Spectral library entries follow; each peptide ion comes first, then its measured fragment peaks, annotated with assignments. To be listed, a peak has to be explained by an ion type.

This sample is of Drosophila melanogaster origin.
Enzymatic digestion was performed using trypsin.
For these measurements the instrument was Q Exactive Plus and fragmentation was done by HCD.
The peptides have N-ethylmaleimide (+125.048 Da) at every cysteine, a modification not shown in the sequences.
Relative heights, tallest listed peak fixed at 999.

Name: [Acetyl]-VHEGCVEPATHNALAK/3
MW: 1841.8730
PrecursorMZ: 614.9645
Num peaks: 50
129.103 430 y1-H2O
130.086 240 y1-NH3
141.102 89 internal PA-CO
147.113 371 y1
169.097 76 internal PA
218.150 244 y2
251.150 104 a2
261.135 487 b2-H2O
270.145 71 internal PAT
279.145 221 b2
286.086 103 internal GC
327.189 132 y6++
331.234 69 y3
377.714 219 y7++
390.177 192 b3-H2O
397.117 141 internal EGC-H2O
402.272 66 y4
408.189 97 b3
415.129 156 internal EGC
447.198 83 b4-H2O
452.753 195 y9-H2O++
461.759 948 y9++
465.213 59 b4
514.197 68 internal EGCV
516.313 150 y5
517.278 136 y10-H2O++
567.939 326 y15+++
592.285 79 internal PATHNA
608.961 510 precursor-H2O+++
653.373 269 y6
675.256 239 b5-H2O
693.268 252 b5
712.309 95 b12-H2O++
718.354 163 y13++
747.828 265 b13-H2O++
754.420 327 y7
756.829 75 b13++
773.872 164 y14-H2O++
782.875 387 y14++
792.332 151 b6
804.369 106 b14-H2O++
825.456 141 y8
839.891 64 b15-H2O++
851.407 78 y15++
903.368 409 b7-H2O
904.500 75 y9-H2O
921.378 227 b7
922.511 999 y9
1033.542 55 y10-H2O
1051.551 139 y10
Probability correct: 0.85

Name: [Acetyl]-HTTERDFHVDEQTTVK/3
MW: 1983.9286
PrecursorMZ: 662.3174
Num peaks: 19
147.113 151 y1
152.082 172 a1
180.077 32 b1
246.182 102 y2
263.113 35 b2-H2O
524.733 50 b8-H2O++
528.773 34 y9++
533.740 57 b8++
602.306 150 y10++
656.314 999 precursor-H2O+++
705.379 57 y6
760.335 50 b12-H2O++
782.339 95 b6
820.404 100 y7
844.408 62 y14-NH3++
852.917 206 y14++
861.379 102 b14-H2O++
903.432 62 y15++
919.471 46 y8
Probability correct: 0.90